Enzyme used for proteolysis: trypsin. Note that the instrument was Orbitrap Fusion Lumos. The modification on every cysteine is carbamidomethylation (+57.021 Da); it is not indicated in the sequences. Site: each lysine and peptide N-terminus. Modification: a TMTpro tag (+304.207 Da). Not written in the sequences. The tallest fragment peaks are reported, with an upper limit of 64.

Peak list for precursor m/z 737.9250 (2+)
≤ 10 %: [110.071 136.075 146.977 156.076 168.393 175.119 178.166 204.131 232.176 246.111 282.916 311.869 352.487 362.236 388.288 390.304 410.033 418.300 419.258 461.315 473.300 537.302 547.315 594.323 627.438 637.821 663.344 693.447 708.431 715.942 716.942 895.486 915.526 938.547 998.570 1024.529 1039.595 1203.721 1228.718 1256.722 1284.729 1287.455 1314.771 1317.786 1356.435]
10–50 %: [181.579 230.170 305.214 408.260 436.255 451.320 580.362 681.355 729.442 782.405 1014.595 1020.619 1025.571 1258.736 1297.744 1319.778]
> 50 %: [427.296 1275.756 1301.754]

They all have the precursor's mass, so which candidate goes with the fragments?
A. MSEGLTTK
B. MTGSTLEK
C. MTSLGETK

MTGSTLEK, candidate B. Matched ions (b and y): 4 for A, 12 for B and 6 for C.

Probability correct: 99%
Identified fragments:
mz,ion
305.214,whole tag
408.260,a1
436.255,b1
451.320,y1
537.302,b2
580.362,y2
594.323,b3
663.344,b4-H2O
681.355,b4
693.447,y3
782.405,b5
895.486,b6
938.547,y6
1024.529,b7
1039.595,y7